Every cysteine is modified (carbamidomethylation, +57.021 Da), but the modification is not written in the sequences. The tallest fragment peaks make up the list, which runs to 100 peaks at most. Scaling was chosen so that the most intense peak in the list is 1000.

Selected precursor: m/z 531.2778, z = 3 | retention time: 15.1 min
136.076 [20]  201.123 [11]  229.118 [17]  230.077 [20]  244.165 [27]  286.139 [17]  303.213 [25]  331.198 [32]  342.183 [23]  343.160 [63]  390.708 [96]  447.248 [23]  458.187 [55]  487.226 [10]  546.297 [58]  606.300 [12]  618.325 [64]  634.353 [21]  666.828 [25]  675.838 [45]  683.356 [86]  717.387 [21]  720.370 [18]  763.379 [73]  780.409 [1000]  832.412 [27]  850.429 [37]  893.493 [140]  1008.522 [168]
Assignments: 780.409 y6, 390.708 y6^2, 763.379 y6-NH3, 618.325 y10^2, 675.838 y11^2, 666.828 y11-H2O^2, 229.118 internal-LD, 201.123 internal-LD-CO
Candidate sequences:
- QLDEQVVQRDALR + a sodium ion in place of a proton (+21.982 Da) (site open) [40%]
Measured neutral mass: 1590.812 Da

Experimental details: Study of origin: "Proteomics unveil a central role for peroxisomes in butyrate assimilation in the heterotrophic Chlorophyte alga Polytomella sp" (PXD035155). Species: Polytomella sp. SAG 198.80. Sample details: strain: SAG 198.80; material: cells; medium: HBP medium with butyrate (1 gC/L); time: exponential growth phase. The proteins had been digested by trypsin. Data acquired on Q Exactive HF.